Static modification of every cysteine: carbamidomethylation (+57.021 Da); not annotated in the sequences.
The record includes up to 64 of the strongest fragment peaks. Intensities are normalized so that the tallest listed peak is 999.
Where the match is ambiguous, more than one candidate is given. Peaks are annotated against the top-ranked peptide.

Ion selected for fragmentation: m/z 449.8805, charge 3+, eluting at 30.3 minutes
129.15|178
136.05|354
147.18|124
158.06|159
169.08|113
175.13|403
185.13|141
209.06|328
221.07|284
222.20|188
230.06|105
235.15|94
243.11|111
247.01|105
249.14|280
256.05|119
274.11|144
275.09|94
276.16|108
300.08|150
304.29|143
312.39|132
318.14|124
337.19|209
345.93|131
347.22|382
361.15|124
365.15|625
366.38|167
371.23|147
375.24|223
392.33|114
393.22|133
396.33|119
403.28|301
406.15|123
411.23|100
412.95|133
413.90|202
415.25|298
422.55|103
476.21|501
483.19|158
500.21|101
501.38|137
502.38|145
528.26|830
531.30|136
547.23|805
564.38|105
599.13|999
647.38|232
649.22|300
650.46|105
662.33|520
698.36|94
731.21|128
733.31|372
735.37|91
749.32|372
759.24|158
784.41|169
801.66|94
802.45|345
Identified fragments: 147.18 y_1, 276.16 y_2, 347.22 y_3, 476.21 y_4, 547.23 y_5, 662.33 y_6, 749.32 y_7, 375.24 y_7++, 209.06 b_2, 365.15 b_4, 528.26 b_5, 599.13 b_6, 300.08 b_6++, 501.38 b_10++, 392.33 b_8-H2O++, 337.19 a_4, 500.21 a_5, 136.05 Y immonium
Best candidate: HAGVYASDAEAEK - 99%
Formula: C57H86N16O22
Bonds covered: 10 of 12
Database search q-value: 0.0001
Precursor neutral mass: 1346.620 Da

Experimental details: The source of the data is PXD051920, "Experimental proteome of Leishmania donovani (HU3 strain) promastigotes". Organism of origin: Leishmania donovani. Sample details: strain: HU3; material: promastigote cells; time: mid-logarithmic growth phase; medium: RPMI with 10% fetal bovine serum and hemin. Cleaved with trypsin. Which instrument? LTQ Orbitrap Velos. MS2 resolution: low (0.5 m/z tolerance).